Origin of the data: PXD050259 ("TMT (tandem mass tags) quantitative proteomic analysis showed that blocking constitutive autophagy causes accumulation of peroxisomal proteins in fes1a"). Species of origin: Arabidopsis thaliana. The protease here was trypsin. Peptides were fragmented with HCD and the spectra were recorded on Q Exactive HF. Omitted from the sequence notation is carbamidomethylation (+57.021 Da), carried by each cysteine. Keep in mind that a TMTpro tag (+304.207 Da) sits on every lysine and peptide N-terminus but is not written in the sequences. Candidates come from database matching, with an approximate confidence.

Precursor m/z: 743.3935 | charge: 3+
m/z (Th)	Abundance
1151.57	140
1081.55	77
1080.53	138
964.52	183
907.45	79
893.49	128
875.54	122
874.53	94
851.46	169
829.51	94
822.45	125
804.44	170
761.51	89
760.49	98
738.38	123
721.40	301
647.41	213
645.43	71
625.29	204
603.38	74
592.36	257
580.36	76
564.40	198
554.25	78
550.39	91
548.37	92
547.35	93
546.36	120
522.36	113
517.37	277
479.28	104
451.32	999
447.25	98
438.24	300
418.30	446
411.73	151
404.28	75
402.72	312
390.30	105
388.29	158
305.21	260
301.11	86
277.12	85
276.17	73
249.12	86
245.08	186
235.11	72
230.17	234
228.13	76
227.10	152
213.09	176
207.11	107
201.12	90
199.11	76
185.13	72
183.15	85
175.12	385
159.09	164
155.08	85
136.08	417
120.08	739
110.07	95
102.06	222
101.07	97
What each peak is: 175.12 = y1+, 554.25 = y4+, 625.29 = y5+, 738.38 = y6+, 851.46 = y7+, 1080.53 = y9+, 1151.57 = y10+, 479.28 = b2+, 592.36 = b3+, 721.40 = b4+, 822.45 = b5+, 893.49 = b6+, 964.52 = b7+, 804.44 = b5-H2O+, 301.11 = int(AND), 102.06 = imm. E, 136.08 = imm. Y, 305.21 = intact tag
Leading candidate: SSLETAALANDLIATYDR (almost certain)
Modified residues: only the fixed ones
Precursor mass error: -3.1 ppm
Matched intensity: 32%
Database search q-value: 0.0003
Observed mass: 2227.159 Da
Order taken from the database: S1-S2, N10-D11, T15-D17